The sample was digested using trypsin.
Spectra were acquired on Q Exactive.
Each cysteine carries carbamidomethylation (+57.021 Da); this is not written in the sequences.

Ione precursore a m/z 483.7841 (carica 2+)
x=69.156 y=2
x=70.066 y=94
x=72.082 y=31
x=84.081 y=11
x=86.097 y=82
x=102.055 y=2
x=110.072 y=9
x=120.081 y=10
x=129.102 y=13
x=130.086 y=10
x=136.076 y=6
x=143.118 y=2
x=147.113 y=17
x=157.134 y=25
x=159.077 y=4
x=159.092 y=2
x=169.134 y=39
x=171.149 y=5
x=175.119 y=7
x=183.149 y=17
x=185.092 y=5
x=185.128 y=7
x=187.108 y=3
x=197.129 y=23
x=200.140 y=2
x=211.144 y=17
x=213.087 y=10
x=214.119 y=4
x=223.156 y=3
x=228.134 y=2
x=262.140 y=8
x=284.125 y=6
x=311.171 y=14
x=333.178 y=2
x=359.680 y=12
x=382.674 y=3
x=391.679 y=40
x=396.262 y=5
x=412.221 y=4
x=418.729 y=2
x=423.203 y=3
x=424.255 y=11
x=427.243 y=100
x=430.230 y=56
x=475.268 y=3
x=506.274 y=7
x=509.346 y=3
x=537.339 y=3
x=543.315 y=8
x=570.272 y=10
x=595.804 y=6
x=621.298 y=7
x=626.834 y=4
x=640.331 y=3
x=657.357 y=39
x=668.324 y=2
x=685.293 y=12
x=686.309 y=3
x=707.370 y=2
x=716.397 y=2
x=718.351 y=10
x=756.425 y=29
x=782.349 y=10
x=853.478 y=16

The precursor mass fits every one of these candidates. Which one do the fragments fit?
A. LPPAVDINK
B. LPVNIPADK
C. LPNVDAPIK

Answer: B

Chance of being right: 99%
Fragment annotation:
imm P: 70.07
imm V: 72.08
imm K-NH3: 84.08
imm L/I: 86.10
y1-H2O: 129.10
y1-NH3: 130.09
y1: 147.11
int PV-CO: 169.13
a2: 183.15
int PV: 197.13
int NI-CO: 200.14
b2: 211.14
int VN: 214.12
int NI: 228.13
y2: 262.14
int PAD: 284.13
int PVN: 311.17
y3: 333.18
a4: 396.26
y4-H2O: 412.22
y8-NH3++: 418.73
b4: 424.26
y8++: 427.24
y4: 430.23
parent-NH3++: 475.27
a5: 509.35
b5: 537.34
y5: 543.32
y6-NH3: 640.33
y6: 657.36
y7: 756.43
y8: 853.48